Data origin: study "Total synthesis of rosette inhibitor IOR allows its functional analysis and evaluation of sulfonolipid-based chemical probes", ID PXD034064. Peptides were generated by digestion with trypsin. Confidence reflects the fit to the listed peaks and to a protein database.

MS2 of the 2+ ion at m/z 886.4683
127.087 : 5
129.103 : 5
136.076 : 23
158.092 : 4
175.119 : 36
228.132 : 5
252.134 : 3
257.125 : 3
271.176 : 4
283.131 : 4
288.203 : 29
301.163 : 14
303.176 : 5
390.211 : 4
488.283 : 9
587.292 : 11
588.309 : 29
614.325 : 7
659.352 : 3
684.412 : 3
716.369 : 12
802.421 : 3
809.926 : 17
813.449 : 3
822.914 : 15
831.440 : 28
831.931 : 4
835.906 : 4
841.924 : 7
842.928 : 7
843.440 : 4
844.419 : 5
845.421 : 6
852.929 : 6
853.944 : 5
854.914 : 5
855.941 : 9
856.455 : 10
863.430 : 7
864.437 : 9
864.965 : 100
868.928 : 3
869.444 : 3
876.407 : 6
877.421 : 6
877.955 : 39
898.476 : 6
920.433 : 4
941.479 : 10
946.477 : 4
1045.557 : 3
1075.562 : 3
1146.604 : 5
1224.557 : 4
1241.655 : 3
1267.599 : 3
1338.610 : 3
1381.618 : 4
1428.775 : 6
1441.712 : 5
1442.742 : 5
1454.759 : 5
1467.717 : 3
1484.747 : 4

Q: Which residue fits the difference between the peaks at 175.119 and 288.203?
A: Gap of 113.084 observed, consistent with residue mass 113.084 for leucine or isoleucine (L/I).

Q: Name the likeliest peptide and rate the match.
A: GSRPGK(carb)TVDLTEAEIR
Posterior probability: 85%
Other candidates: other [15%]

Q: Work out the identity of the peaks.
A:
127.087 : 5 ?
129.103 : 5 ?
136.076 : 23 ?
158.092 : 4 y1-NH3+
175.119 : 36 y1+
228.132 : 5 ?
252.134 : 3 ?
257.125 : 3 ?
271.176 : 4 y2-NH3+
283.131 : 4 ?
288.203 : 29 y2+
301.163 : 14 b3+
303.176 : 5 ?
390.211 : 4 ?
488.283 : 9 y4+
587.292 : 11 ?
588.309 : 29 ?
614.325 : 7 ?
659.352 : 3 y11++
684.412 : 3 ?
716.369 : 12 ?
802.421 : 3 ?
809.926 : 17 ?
813.449 : 3 y7-H2O+
822.914 : 15 ?
831.440 : 28 ?
831.931 : 4 ?
835.906 : 4 ?
841.924 : 7 ?
842.928 : 7 ?
843.440 : 4 ?
844.419 : 5 ?
845.421 : 6 ?
852.929 : 6 ?
853.944 : 5 ?
854.914 : 5 ?
855.941 : 9 ?
856.455 : 10 ?
863.430 : 7 ?
864.437 : 9 ?
864.965 : 100 ?
868.928 : 3 ?
869.444 : 3 ?
876.407 : 6 ?
877.421 : 6 ?
877.955 : 39 precursor-NH3++
898.476 : 6 ?
920.433 : 4 ?
941.479 : 10 b9+
946.477 : 4 y8+
1045.557 : 3 y9+
1075.562 : 3 ?
1146.604 : 5 y10+
1224.557 : 4 ?
1241.655 : 3 ?
1267.599 : 3 ?
1338.610 : 3 ?
1381.618 : 4 ?
1428.775 : 6 ?
1441.712 : 5 ?
1442.742 : 5 ?
1454.759 : 5 y13-NH3+
1467.717 : 3 b14-NH3+
1484.747 : 4 b14+

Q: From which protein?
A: Serine/threonine-protein phosphatase (PTSG_06508, F2UG05, Salpingoeca rosetta), residues 18 to 33.